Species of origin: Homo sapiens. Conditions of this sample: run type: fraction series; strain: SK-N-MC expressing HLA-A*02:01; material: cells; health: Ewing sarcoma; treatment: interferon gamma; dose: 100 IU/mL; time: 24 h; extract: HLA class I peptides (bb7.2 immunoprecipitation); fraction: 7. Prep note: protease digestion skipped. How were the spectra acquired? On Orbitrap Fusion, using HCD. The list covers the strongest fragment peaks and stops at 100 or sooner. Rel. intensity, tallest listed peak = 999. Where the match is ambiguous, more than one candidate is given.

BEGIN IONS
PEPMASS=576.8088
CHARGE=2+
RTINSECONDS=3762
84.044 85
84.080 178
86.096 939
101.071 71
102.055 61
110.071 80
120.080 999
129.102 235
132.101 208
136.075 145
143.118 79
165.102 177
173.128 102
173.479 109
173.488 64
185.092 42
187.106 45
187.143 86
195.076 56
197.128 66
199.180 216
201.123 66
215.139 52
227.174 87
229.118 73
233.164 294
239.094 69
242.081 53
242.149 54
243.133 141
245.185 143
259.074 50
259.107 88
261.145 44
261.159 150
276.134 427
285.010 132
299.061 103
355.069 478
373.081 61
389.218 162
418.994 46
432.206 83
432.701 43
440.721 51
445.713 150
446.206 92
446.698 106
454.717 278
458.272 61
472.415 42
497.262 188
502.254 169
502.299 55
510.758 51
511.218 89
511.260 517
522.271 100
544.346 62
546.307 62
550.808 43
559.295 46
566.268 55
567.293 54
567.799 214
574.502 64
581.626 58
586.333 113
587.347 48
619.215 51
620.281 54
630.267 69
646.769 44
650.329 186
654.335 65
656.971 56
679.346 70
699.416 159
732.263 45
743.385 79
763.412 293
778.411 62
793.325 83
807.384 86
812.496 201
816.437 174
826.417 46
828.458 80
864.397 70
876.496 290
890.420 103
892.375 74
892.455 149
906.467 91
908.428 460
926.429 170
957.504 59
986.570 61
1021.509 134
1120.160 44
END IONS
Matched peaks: y1 (132.101); y2 (245.185); y6 (763.412); y7 (892.455); b2 (261.159); b4 (546.307); b6 (807.384); b7 (908.428); b7^2 (454.717); b8 (1021.509); b8^2 (511.260); y2-H2O (227.174); y6-CH4SO (699.416); y7-CH4SO (828.458); b6-CH4SO (743.385); b7-H2O (890.420); b7-H2O^2 (445.713); b7-NH3^2 (446.206); b8-H2O^2 (502.254); a2 (233.164); precursor-H2O^2 (567.799); internal TL-CO (187.143); internal TL-H2O (197.128); internal TL (215.139); internal LE (243.133); imm E-H2O (84.044); imm L/I (86.096); imm E (102.055); imm F (120.080)
Peptide call: FLERM(+15.99)NTLL (confidence 99%)
Calculated monoisotopic mass: 1151.6009 Da
Share of listed intensity explained: 48%
Cleavages seen: 6 of 8
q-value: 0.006
Source protein: Cytoplasmic dynein 1 heavy chain 1 (DYNC1H1, Q14204)
Neutral mass: 1151.603 Da
Stretches of unproven order: F1-L2, M5-N6